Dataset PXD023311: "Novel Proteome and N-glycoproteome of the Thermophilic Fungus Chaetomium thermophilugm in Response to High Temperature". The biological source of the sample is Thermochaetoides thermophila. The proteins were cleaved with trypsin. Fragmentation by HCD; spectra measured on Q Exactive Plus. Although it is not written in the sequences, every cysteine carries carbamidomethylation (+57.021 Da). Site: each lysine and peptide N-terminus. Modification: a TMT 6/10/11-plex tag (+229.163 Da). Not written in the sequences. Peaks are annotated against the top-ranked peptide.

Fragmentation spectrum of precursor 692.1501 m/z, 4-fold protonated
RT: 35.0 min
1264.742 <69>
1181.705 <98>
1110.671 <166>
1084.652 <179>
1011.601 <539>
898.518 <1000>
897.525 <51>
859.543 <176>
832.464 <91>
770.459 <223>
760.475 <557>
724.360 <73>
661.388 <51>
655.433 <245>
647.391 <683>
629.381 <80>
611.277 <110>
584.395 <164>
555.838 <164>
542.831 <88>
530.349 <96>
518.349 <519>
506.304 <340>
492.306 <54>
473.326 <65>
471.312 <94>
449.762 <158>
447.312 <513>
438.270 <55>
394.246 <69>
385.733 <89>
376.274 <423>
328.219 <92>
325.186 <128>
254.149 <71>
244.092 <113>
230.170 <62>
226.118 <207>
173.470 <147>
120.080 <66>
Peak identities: internal-PQ (226.12), intact tag (230.17), internal-DQ (244.09), internal-PQV (325.19), y1 (376.27), internal-PQVI (438.27), y2 (447.31), b2 (471.31), y3 (518.35), y8^2 (542.83), b3 (584.40), y4-H2O (629.38), y4 (647.39), b4 (655.43), y5 (760.48), b5 (770.46), y6 (859.54), b6 (898.52), b7 (1011.60), y8 (1084.65), b8 (1110.67), b9 (1181.71), b10-H2O (1264.74)
Putative IDs:
1. LQLADQIVATLGNDPQVIEAAK | 99%
Modified residues: only the fixed ones | Chemical formula: C117[13C]8H211N29[15N]2O38 | Monoisotopic mass: 2764.5740 Da | Bond coverage: 15 of 21 | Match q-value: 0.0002 | Protein match: Circumsporozoite protein (CTHT_0017850, G0S2N3) | Protein positions: 62-83 | Residues the ladder does not order: L1-Q2, T10-D14, P15-Q16